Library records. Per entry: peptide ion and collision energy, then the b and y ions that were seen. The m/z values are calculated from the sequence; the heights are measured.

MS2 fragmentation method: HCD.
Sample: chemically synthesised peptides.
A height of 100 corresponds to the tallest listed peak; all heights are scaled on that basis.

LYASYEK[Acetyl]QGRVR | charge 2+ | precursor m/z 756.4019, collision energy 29
	175.1190  81 "y1"
	274.1874  10 "y2"
	277.1547  100 "b2"
	348.1918  29 "b3"
	393.2407  67 "y6(2+)"
	435.2238  10 "b4"
	539.2936  25 "y8(2+)"
	582.8096  29 "y9(2+)"
	615.3685  8 "y5"
	618.3282  56 "y10(2+)"
	619.8118  7 "b10(2+)"
	699.8599  42 "y11(2+)"
	785.4741  23 "y6"
	1164.6119  25 "y9"
	1235.6492  28 "y10"
	1238.6165  28 "b10"
	1337.6848  46 "b11"

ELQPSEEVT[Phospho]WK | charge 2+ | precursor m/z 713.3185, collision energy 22
	147.1128  2 "y1"
	243.1339  5 "b2"
	333.1921  2 "y2"
	371.1925  25 "b3"
	514.2061  6 "y3"
	528.2259  21 "y8(2+)"
	592.2552  17 "y9(2+)"
	648.7972  2 "y10(2+)"
	742.3171  4 "y5"
	871.3597  1 "y6"
	912.4309  2 "b8"
	958.3918  4 "y7"
	1055.4445  100 "y8"
	1183.5031  2 "y9"

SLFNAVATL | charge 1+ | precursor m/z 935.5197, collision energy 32
	132.1019  1 "y1"
	201.1234  24 "b2"
	233.1496  5 "y2"
	304.1867  3 "y3"
	348.1918  19 "b3"
	462.2347  15 "b4"
	533.2719  100 "b5"
	632.3402  13 "b6"
	703.3774  6 "b7"
	804.4250  2 "b8"

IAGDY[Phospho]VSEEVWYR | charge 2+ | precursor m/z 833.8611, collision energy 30
	175.1190  20 "y1"
	185.1284  14 "b2"
	338.1823  14 "y2"
	524.2616  39 "y3"
	600.2065  5 "b5"
	623.3300  16 "y4"
	752.3726  22 "y5"
	777.3190  3 "y12(2+)"
	881.4152  23 "y6"
	968.4472  100 "y7"
	1067.5156  34 "y8"
	1310.5453  16 "y9"
	1425.5723  4 "y10"
	1482.5938  19 "y11"
	1553.6309  4 "y12"

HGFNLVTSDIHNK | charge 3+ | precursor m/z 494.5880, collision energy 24
	147.1128  1 "y1"
	195.0876  2 "b2"
	256.1530  2 "y4(2+)"
	261.1557  6 "y2"
	285.1452  10 "b5(2+)"
	313.6665  1 "y5(2+)"
	334.6794  9 "b6(2+)"
	342.1561  1 "b3"
	357.1825  7 "y6(2+)"
	385.2032  17 "b7(2+)"
	398.2146  8 "y3"
	407.7063  25 "y7(2+)"
	456.1990  37 "b4"
	457.2405  4 "y8(2+)"
	511.2987  8 "y4"
	569.2831  100 "b5"
	611.3042  3 "b11(2+)"
	626.3256  8 "y5"
	668.3515  16 "b6"
	672.8489  2 "y12(2+)"
	713.3577  19 "y6"
	769.3992  2 "b7"
	814.4053  68 "y7"
	913.4738  4 "y8"
	971.4581  2 "b9"

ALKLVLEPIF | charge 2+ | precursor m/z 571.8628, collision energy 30
	166.0863  44 "y1"
	185.1284  9 "b2"
	279.1703  11 "y2"
	313.2234  4 "b3"
	376.2231  38 "y3"
	384.2549  13 "b7(2+)"
	426.3075  10 "b4"
	432.7813  18 "b8(2+)"
	505.2657  3 "y4"
	525.3759  21 "b5"
	638.4600  19 "b6"
	767.5026  100 "b7"
	864.5553  5 "b8"
	958.5972  4 "y8"
	977.6394  20 "b9"

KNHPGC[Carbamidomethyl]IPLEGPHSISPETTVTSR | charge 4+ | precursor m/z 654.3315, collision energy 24
	175.1190  3 "y1"
	231.6372  5 "y4(2+)"
	243.1452  1 "b2"
	262.1510  7 "y2"
	267.6428  2 "b5(2+)"
	282.1610  10 "y5(2+)"
	302.1534  2 "b8(3+)"
	332.6848  17 "y6(2+)"
	347.6581  18 "b6(2+)"
	363.1987  75 "y3"
	380.2041  25 "b3"
	404.2001  87 "b7(2+)"
	445.7325  40 "y8(2+)"
	452.7265  8 "b8(2+)"
	462.2671  63 "y4"
	479.9067  3 "b13(3+)"
	489.2485  7 "y9(2+)"
	508.9174  10 "b14(3+)"
	509.2686  12 "b9(2+)"
	534.2783  2 "b5"
	546.6121  5 "b15(3+)"
	563.3148  58 "y5"
	573.7899  12 "b10(2+)"
	575.6227  21 "b16(3+)"
	602.3006  5 "b11(2+)"
	603.3110  37 "y17(3+)"
	607.9737  8 "b17(3+)"
	641.0057  2 "y18(3+)"
	650.8270  8 "b12(2+)"
	650.9879  26 "b18(3+)"
	664.3624  57 "y6"
	684.6704  12 "b19(3+)"
	694.3090  10 "b6"
	713.3564  7 "y20(3+)"
	718.3530  3 "b20(3+)"
	719.3564  6 "b13(2+)"
	734.8732  11 "y14(2+)"
	745.7073  24 "y21(3+)"
	751.3758  2 "b21(3+)"
	762.8724  3 "b14(2+)"
	785.0583  2 "b22(3+)"
	791.3936  3 "y22(3+)"
	793.4050  8 "y7"
	799.3945  11 "y15(2+)"
	807.3930  31 "b7"
	819.4145  11 "b15(2+)"
	829.4080  2 "y23(3+)"
	855.9365  9 "y16(2+)"
	862.9305  50 "b16(2+)"
	890.4578  18 "y8"
	904.4458  100 "b8"
	961.0049  3 "y18(2+)"
	975.9781  45 "b18(2+)"
	977.4898  20 "y9"
	1026.5020  11 "b19(2+)"
	1041.0203  1 "y19(2+)"
	1069.5310  3 "y20(2+)"
	1077.0259  6 "b20(2+)"
	1090.5739  2 "y10"
	1146.5724  2 "b10"
	1177.6060  2 "y11"

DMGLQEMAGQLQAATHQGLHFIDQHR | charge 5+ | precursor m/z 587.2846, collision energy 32
	175.1190  20 "y1"
	247.0747  19 "b2"
	304.0962  32 "b3"
	312.1779  4 "y2"
	408.2116  4 "y6(2+)"
	417.1802  13 "b4"
	440.2365  29 "y3"
	476.7410  17 "y7(2+)"
	496.9200  5 "y12(3+)"
	544.2781  16 "y14(3+)"
	545.2388  11 "b5"
	555.2634  22 "y4"
	561.7938  8 "y9(2+)"
	586.9643  8 "y15(3+)"
	624.6589  25 "y16(3+)"
	625.8231  12 "y10(2+)"
	667.3452  3 "y17(3+)"
	668.3475  24 "y5"
	674.2814  41 "b6"
	686.3523  26 "y18(3+)"
	694.3525  31 "y11(2+)"
	710.0314  26 "y19(3+)"
	744.8763  33 "y12(2+)"
	753.7115  5 "y20(3+)"
	780.3950  53 "y13(2+)"
	805.3219  14 "b7"
	815.4158  29 "y6"
	815.9135  100 "y14(2+)"
	879.9427  33 "y15(2+)"
	936.4848  34 "y16(2+)"
	952.4748  18 "y7"
	1029.0248  7 "y18(2+)"
	1064.5433  4 "y19(2+)"
	1122.5803  17 "y9"

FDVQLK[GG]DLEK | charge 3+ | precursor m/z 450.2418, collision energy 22
	147.1128  31 "y1"
	263.1026  60 "b2"
	276.1554  19 "y2"
	362.1711  14 "b3"
	373.7058  46 "y5(2+)"
	389.2395  21 "y3"
	423.2294  6 "b6(2+)"
	430.2478  45 "y6(2+)"
	480.7429  4 "b7(2+)"
	490.2296  28 "b4"
	494.2771  26 "y7(2+)"
	504.2664  80 "y4"
	543.8113  100 "y8(2+)"
	601.3248  83 "y9(2+)"
	603.3137  23 "b5"
	746.4043  29 "y5"
	859.4883  29 "y6"
	960.4785  4 "b7"
	987.5469  5 "y7"
	1073.5626  2 "b8"

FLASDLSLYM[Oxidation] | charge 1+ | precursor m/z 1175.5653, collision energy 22
	166.0532  9 "y1"
	329.1166  17 "y2"
	442.2006  14 "y3"
	529.2327  33 "y4"
	642.3167  15 "y5"
	647.3399  44 "b6"
	734.3719  55 "b7"
	844.3757  17 "y7"
	847.4560  59 "b8"
	915.4128  16 "y8"
	1010.5193  100 "b9"

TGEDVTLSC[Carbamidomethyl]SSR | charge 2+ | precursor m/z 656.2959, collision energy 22
	159.0764  6 "b2"
	262.1510  3 "y2"
	288.1190  12 "b3"
	349.1830  6 "y3"
	403.1460  24 "b4"
	502.2144  36 "b5"
	509.2137  15 "y4"
	577.2614  6 "y10(2+)"
	596.2457  52 "y5"
	603.2620  12 "b6"
	605.7720  3 "y11(2+)"
	709.3298  33 "y6"
	716.3461  12 "b7"
	810.3774  100 "y7"
	909.4459  15 "y8"
	1024.4728  21 "y9"